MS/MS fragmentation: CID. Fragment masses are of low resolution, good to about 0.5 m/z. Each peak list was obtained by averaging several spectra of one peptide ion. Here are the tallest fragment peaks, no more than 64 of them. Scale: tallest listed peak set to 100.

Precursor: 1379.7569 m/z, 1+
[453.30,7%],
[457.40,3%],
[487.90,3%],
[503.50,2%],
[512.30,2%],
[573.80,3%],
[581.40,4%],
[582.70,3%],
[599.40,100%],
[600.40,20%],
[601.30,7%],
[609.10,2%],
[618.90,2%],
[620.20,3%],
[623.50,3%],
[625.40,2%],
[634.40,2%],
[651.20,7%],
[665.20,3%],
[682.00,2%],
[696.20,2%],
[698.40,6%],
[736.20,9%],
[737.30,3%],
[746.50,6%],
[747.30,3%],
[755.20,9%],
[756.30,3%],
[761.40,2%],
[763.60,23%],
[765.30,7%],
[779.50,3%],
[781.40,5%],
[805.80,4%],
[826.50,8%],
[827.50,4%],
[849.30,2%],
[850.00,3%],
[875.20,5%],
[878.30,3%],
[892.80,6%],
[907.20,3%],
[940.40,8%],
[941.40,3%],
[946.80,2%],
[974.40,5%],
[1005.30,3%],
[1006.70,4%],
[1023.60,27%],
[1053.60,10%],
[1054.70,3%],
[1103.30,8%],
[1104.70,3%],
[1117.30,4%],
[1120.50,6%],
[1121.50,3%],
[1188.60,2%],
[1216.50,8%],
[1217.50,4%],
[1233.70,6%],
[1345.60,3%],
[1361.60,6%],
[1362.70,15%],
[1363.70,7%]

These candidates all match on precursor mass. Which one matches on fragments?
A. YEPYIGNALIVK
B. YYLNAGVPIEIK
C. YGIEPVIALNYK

The answer is YYLNAGVPIEIK, option B. The counts of b and y ions that match are 3 for A, 13 for B and 2 for C.

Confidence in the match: 0.99
What each peak is:
599.40 y5
600.40 y5 13C
1362.70 prec-17
1053.60 y10
755.20 y7
826.50 y8
940.40 y9
827.50 y8 13C
756.30 y7 13C
1054.70 y10 13C
941.40 y9 13C